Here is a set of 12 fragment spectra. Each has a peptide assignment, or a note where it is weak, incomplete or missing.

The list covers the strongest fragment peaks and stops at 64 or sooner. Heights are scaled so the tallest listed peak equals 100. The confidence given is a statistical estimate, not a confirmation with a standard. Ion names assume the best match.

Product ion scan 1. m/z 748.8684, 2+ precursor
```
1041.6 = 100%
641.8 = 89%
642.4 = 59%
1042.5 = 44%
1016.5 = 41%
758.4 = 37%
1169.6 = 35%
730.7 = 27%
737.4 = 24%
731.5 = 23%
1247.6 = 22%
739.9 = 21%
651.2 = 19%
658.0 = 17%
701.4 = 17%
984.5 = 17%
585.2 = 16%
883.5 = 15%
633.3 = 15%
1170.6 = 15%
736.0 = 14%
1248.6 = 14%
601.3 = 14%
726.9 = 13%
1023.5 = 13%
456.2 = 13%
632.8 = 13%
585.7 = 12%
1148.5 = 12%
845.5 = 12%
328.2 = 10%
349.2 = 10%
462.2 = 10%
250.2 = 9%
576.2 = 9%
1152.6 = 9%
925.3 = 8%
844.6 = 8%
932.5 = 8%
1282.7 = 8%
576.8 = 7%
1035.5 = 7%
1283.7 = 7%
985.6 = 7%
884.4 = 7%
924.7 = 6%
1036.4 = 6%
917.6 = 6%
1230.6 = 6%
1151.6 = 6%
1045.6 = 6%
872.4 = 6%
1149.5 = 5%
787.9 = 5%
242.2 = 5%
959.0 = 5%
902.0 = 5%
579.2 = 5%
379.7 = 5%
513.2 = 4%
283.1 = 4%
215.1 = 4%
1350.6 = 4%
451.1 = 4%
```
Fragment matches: 250.2 is y2 +CK, 349.2 is y3 +V, 462.2 is y4 +L, 883.5 is y7 +EEY, 984.5 is y8 +T, 1041.6 is y9 +G, 1169.6 is y10 +Q, 1282.7 is y11 +L, 641.8 is y11++, 215.1 is b2 +DV, 328.2 is b3 +L, 456.2 is b4 +Q, 513.2 is b5 +G, 872.4 is b8 +TEE, 1035.5 is b9 +Y, 1148.5 is b10 +L, 1247.6 is b11 +V, 1350.6 is b12 +C, 737.4 is y6-NH3, 1023.5 is y9-H2O, 1151.6 is y10-H2O, 1152.6 is y10-NH3, 632.8 is y11-H2O++, 1230.6 is b11-NH3, 739.9 is prec-H2O++, 884.4 is y7 M+1, 985.6 is y8 M+1, 1042.5 is y9 M+1, 1149.5 is b10 M+1, 1170.6 is y10 M+1, 1248.6 is b11 M+1, 1283.7 is y11 M+1
Peptide call: DVLQGTEEYLVCK
Probability: 0.90
Observed mass: 1495.722 Da

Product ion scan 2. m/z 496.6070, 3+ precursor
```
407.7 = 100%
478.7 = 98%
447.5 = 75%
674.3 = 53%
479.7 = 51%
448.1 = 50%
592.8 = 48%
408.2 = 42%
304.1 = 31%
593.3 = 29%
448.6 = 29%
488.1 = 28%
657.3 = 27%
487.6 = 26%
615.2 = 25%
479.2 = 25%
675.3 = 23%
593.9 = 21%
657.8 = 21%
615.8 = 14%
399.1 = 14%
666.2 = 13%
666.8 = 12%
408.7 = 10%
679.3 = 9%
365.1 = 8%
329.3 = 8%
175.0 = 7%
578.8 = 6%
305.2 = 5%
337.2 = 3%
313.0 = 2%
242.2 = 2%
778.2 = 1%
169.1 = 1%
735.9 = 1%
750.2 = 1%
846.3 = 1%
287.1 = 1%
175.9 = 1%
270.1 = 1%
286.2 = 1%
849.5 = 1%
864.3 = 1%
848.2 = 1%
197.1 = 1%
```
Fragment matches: 175.0 is y1 +R, 304.1 is y2 +E, 407.7 is y7++, 578.8 is y11++, 674.3 is b7, 592.8 is b12++, 657.3 is b13++ +E, 675.3 is b7 M+1
Peptide call: TETVAATGNIIIER
Probability: 0.90
Formula: C63H110N18O23; Error: +0.0 ppm; Organism: Saccharomyces cerevisiae; Observed mass: 1486.799 Da

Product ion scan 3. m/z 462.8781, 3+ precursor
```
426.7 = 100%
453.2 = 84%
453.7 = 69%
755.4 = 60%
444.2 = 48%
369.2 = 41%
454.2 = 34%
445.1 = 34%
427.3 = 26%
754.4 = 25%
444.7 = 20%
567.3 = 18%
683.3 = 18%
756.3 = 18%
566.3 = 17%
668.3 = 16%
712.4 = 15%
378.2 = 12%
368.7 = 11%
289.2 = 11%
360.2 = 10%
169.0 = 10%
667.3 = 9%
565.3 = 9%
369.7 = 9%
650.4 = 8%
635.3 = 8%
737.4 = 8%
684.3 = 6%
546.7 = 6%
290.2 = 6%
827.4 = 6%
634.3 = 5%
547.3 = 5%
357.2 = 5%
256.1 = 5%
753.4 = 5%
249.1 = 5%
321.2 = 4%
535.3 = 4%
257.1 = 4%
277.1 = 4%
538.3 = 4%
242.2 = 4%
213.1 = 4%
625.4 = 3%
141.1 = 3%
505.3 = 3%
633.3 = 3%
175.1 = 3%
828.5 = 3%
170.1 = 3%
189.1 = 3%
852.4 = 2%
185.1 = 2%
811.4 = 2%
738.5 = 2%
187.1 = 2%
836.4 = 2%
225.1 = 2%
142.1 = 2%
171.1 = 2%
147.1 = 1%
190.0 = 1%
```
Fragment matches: 147.1 is y1 +K, 321.2 is y3 +SS, 535.3 is y5 +TI, 650.4 is y6 +D, 277.1 is b2 +YI, 737.4 is b6, 369.2 is b6++, 852.4 is b7 +D, 426.7 is b7++, 360.2 is b6-H2O++, 249.1 is a2, 738.5 is b6 M+1
Peptide call: YICDNQDTISSK
Probability: 0.90
Organism: Bos taurus; Observed mass: 1385.612 Da

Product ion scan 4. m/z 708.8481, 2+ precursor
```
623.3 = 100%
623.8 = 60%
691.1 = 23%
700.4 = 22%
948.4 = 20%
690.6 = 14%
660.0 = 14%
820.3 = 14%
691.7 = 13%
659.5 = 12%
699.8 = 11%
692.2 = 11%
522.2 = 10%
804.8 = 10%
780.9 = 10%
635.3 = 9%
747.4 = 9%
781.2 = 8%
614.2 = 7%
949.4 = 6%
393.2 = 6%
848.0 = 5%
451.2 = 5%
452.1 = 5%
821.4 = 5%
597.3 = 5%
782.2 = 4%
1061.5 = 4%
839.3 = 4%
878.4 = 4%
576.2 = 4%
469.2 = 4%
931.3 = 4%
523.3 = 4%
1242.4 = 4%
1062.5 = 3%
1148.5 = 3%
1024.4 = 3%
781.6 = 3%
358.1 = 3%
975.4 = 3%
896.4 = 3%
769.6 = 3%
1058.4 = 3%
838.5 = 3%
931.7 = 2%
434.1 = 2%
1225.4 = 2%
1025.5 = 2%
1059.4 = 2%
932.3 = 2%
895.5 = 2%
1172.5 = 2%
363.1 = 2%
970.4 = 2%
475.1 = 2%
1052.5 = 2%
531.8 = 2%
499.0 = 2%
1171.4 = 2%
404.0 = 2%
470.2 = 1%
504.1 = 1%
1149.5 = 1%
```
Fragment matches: 393.2 is y3 +M[+15.9949]AR, 522.2 is y4 +E, 635.3 is y5 +L, 820.3 is y7 +NA, 948.4 is y8 +Q, 1061.5 is y9 +L, 1148.5 is y10 +S, 623.3 is y11++ +P, 469.2 is b5, 597.3 is b6 +Q, 895.5 is b9 +NAL, 1024.4 is b10 +E, 1242.4 is b12 +M[+15.9949]A, 451.2 is b5-H2O, 878.4 is b9-NH3, 1225.4 is b12-NH3, 699.8 is prec-H2O++, 470.2 is b5 M+1, 523.3 is y4 M+1, 821.4 is y7 M+1, 949.4 is y8 M+1, 1025.5 is b10 M+1, 1062.5 is y9 M+1, 1149.5 is y10 M+1
Peptide call: GNPSLQNALEM[+15.9949]AR
Probability: 0.99
Formula: C57H97N19O21S; Error: -0.8 ppm; Organism: Saccharomyces cerevisiae; Observed mass: 1415.682 Da

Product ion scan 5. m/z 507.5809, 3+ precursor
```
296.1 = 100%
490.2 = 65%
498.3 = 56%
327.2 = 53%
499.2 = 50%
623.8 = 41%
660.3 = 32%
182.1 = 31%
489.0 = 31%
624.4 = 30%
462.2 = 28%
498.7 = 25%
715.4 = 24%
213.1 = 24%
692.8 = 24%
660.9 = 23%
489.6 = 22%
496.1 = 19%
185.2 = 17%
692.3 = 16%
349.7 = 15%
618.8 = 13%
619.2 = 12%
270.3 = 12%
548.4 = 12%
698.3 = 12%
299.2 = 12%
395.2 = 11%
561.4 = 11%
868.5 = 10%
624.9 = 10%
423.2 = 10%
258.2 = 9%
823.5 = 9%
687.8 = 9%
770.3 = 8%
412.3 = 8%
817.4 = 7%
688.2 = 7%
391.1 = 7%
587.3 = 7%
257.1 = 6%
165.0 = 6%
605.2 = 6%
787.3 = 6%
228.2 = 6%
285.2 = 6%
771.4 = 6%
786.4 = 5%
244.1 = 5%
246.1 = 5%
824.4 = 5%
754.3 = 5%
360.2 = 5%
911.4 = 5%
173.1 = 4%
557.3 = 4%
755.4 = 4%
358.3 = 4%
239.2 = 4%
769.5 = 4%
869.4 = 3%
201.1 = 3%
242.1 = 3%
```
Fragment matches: 548.4 is y5, 823.5 is y7 +FQ, 412.3 is y7++, 618.8 is y10++ +YIH, 692.8 is y11++ +F, 462.2 is y11+++, 285.2 is b2 +HF, 561.4 is b4 +YI, 698.3 is b5 +H, 349.7 is b5++, 423.2 is b6++ +F, 623.8 is b10++, 687.8 is b11++ +Q, 258.2 is y2-NH3, 824.4 is y7 M+1
Peptide call: HFYIHFQSGEQK
Probability: 0.90
Formula: C71H97N19O19; Error: +0.0 ppm; Organism: Saccharomyces cerevisiae; Observed mass: 1519.721 Da

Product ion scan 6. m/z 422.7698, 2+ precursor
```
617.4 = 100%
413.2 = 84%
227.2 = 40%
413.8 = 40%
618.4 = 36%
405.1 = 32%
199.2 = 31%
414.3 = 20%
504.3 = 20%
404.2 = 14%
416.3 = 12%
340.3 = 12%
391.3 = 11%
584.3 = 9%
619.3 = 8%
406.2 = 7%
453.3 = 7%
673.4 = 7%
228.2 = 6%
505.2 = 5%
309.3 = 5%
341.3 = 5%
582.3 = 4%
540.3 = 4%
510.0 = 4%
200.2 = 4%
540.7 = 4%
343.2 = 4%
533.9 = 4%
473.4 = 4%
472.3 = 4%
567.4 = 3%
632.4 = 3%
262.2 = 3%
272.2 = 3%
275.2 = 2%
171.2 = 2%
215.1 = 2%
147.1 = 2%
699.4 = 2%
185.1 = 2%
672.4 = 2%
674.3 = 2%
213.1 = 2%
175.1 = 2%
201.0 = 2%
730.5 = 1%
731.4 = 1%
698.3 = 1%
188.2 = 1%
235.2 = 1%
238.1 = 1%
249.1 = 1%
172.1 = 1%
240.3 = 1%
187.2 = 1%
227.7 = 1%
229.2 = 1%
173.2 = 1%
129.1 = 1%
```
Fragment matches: 147.1 is y1 +K, 391.3 is y3 +IM, 618.4 is y5 +IN, 227.2 is b2 +II, 340.3 is b3 +I, 567.4 is b5 +NI, 199.2 is a2, 413.8 is prec-H2O++, 619.3 is y5 M+1
Peptide call: IIINIMK
Probability: 0.40
Observed mass: 843.525 Da

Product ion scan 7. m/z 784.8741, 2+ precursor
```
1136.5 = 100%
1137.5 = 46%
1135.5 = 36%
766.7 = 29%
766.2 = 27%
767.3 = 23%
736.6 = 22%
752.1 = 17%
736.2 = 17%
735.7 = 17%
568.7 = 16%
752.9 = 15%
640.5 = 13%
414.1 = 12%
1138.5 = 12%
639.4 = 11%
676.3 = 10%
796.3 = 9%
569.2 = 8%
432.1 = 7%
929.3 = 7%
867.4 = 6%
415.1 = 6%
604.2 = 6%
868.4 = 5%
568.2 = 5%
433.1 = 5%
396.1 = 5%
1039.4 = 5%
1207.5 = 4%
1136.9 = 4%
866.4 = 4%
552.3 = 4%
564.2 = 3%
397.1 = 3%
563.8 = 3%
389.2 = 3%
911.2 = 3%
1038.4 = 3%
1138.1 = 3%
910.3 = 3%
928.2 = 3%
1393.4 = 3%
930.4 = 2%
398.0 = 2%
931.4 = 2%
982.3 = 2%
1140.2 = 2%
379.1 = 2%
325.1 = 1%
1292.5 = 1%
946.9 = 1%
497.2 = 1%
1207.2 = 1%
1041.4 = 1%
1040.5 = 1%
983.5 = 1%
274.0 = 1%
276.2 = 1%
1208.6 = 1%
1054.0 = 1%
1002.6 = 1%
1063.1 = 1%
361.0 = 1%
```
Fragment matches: -
Peptide call: none found
Observed mass: 1567.734 Da

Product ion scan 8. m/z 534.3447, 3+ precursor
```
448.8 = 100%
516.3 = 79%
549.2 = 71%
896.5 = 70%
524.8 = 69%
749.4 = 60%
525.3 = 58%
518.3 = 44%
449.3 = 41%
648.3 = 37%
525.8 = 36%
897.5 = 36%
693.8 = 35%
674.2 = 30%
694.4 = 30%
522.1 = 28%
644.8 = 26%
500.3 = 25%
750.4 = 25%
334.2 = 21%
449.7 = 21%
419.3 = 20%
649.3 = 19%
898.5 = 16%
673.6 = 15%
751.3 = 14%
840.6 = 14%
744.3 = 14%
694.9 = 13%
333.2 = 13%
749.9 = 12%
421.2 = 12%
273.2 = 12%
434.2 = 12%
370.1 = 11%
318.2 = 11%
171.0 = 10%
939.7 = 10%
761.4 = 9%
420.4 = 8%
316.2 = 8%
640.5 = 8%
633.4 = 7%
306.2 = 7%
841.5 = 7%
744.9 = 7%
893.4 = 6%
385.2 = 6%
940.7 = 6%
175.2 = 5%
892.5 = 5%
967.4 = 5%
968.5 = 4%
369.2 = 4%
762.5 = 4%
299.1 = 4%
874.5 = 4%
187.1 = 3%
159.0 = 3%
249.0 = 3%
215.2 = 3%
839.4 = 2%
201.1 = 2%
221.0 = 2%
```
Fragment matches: -
Peptide call: unknown
Observed mass: 1600.012 Da

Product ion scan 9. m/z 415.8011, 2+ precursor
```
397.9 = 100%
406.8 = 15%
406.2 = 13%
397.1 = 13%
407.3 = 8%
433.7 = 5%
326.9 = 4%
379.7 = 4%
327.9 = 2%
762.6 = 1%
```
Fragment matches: -
Peptide call: no reliable match
Observed mass: 829.588 Da

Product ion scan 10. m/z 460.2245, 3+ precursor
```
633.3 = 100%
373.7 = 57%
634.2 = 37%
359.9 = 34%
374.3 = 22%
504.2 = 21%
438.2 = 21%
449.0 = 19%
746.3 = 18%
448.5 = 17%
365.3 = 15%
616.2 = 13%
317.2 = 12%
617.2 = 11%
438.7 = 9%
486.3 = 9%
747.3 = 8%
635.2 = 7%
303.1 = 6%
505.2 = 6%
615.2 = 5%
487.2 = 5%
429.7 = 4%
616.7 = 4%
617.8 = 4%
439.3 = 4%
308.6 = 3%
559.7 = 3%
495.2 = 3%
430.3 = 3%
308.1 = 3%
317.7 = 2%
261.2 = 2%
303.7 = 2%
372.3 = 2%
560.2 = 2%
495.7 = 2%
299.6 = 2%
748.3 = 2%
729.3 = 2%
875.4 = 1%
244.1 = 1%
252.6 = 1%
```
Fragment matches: 261.2 is y2 +NK, 504.2 is y4 +NE, 244.1 is b2 +KD, 875.4 is b8, 317.2 is b6++ or y5++, 373.7 is y6++ or b7++, 438.2 is b8++ or y7-H2O++, 486.3 is b5 or b9-H2O++, 616.2 is y5-NH3 or b6-NH3, 633.3 is y5 or b6, 746.3 is y6 or b7, 505.2 is y4 M+1
Peptide call: KDQGGFIENENK
Probability: 0.99
Formula: C58H91N17O22; Error: -0.6 ppm; Organism: Saccharomyces cerevisiae; Observed mass: 1377.652 Da

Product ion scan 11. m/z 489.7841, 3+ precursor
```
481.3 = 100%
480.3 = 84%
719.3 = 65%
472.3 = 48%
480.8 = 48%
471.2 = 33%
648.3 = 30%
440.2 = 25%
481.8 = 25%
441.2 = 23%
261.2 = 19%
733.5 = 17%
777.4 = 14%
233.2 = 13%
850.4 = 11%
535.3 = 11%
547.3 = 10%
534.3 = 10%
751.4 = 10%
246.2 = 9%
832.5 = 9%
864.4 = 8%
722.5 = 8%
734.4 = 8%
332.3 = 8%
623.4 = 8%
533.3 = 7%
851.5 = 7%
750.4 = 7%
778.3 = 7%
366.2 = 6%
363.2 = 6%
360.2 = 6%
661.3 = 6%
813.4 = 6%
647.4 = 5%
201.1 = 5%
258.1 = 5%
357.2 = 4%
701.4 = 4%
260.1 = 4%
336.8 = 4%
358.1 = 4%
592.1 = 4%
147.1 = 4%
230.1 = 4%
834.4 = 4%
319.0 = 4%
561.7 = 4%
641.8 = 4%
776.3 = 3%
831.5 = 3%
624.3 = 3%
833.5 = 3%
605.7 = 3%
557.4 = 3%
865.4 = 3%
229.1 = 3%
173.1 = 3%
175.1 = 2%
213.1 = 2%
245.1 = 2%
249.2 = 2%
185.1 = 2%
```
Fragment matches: -
Peptide call: no peptide assigned
Observed mass: 1466.330 Da

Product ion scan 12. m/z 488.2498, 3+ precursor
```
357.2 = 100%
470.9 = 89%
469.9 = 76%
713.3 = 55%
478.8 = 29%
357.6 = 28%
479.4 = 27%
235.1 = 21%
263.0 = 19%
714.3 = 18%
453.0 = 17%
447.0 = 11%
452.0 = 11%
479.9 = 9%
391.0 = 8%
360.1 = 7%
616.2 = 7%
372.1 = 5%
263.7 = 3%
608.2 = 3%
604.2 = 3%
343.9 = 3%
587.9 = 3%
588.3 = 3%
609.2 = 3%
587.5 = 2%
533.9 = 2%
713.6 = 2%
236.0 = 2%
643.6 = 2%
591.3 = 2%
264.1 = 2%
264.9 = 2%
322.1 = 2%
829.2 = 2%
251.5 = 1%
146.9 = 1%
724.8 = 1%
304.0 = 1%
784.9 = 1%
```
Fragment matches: -
Peptide call: unidentified
Observed mass: 1461.728 Da

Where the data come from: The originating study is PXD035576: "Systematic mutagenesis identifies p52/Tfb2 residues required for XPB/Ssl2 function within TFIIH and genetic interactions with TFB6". Sampled organism(s): Saccharomyces cerevisiae. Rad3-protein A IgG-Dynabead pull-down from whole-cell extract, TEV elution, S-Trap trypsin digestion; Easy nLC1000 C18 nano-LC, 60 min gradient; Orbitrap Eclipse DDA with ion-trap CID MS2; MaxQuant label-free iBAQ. Peptides were produced with trypsin as the protease. The experiment used Orbitrap Eclipse as its mass spectrometer. Fragment tolerance: 0.5 m/z.